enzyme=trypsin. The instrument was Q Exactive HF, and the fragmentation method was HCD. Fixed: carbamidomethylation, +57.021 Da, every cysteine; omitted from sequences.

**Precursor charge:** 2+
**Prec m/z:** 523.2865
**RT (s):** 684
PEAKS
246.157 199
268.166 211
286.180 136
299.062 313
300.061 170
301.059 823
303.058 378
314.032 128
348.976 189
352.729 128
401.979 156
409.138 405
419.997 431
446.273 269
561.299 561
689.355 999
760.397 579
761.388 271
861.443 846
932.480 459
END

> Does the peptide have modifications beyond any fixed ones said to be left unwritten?
Yes, this peptide carries lactylation on K7.

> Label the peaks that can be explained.
y2 (246.157), y3 (446.273), y4 (561.299), y5 (689.355), y6 (760.397), y7 (861.443), y8 (932.480), b3 (286.180), b3-H2O (268.166)

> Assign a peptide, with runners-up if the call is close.
LATAQDK(lac)AR (good)